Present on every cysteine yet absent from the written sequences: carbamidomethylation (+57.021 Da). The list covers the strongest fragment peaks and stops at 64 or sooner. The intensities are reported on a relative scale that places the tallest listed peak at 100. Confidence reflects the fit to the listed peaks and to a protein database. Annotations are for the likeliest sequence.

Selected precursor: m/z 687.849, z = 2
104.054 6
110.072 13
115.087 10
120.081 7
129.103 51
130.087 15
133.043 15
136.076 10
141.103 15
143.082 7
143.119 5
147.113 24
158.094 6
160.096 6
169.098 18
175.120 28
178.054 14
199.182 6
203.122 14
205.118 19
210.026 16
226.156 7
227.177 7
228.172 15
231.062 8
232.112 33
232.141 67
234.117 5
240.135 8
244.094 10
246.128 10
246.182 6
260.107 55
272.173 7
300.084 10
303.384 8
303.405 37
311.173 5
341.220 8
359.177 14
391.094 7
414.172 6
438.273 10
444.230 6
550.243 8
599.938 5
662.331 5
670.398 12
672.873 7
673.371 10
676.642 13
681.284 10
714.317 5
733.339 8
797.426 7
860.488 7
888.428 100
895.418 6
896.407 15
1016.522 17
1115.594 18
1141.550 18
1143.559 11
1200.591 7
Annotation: 175.120 = y1 +R | 662.331 = y5 | 888.428 = y7 +PE | 1016.522 = y8 +K | 1115.594 = y9 +V | 260.107 = b2 +CV | 359.177 = b3 +V | 1200.591 = b10 | 158.094 = y1-NH3 | 133.043 = a1 | 232.112 = a2 | 714.317 = internal PEIVCD
Best match: CVVKPEIVCDR (very high)
Theoretical neutral mass: 1373.6795 Da
Cleavages seen: 5 of 10

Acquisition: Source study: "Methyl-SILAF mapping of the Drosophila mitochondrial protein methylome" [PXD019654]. Sample: Drosophila melanogaster. Protease: trypsin. Note that fragmentation was by HCD.